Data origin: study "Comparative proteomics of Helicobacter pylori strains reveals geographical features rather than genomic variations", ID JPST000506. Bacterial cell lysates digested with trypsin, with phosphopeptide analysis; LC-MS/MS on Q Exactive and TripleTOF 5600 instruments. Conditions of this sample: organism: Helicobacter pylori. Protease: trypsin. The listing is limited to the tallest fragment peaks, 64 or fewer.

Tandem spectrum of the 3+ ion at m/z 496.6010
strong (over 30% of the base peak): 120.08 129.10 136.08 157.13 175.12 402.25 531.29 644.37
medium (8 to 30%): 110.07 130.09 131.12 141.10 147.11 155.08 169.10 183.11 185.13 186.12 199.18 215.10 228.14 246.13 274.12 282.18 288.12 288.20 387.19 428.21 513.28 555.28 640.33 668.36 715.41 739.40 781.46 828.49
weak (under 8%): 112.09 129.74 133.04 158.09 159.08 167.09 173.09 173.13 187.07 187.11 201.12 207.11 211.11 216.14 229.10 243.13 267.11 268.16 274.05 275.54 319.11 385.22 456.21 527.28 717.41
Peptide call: VNEMSVLALENLR (high)
Molecular formula: C63H110N18O21S
Calculated monoisotopic mass: 1486.7814 Da
Error: -0.1 ppm
From protein: Flavin-dependent thymidylate synthase (thyX, Q9ZJ93)
Residues the ladder does not order: V1-V6
Marked peaks: 531.29 = y4; 402.25 = y3; 644.37 = y5; 175.12 = y1; 715.41 = y6; 513.28 = y4-H2O; 828.49 = y7; 186.12 = a2; 288.20 = y2; 428.21 = internal-ALEN; 385.22 = y3-NH3; 158.09 = y1-NH3; 112.09 = immonium R-NH3